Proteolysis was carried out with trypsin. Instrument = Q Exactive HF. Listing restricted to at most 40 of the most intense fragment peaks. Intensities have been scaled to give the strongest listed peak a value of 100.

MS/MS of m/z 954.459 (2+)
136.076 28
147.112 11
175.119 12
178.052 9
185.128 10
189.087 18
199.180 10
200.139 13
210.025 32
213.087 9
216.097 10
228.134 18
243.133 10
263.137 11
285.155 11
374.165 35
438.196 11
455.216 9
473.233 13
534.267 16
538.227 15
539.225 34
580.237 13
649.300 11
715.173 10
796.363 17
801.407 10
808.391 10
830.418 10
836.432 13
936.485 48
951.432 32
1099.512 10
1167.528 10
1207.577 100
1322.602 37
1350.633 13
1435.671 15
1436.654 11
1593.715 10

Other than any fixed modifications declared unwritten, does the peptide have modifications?
Yes, the following: carbamidomethylation on C14.

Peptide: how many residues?
Residue count: 17.

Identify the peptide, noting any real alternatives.
STGQVIDPNSIFDC[+57.0215]QVK - 0.99

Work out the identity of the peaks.
- 147.112: y1
- 534.267: y4
- 649.300: y5
- 796.363: y6
- 1207.577: y10
- 1322.602: y11
- 1435.671: y12
- 189.087: b2
- 374.165: b4
- 473.233: b5
- 285.155: int. GQV

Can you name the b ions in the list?
b2, b4 and b5.

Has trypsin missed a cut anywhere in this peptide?
No site was missed.

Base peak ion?
The peak at m/z 1207.577 belongs to y10, i.e. the last 10 residues (PNSIFDCQVK), charge 1+.

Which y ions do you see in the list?
y1, y4, y5, y6, y10, y11 and y12.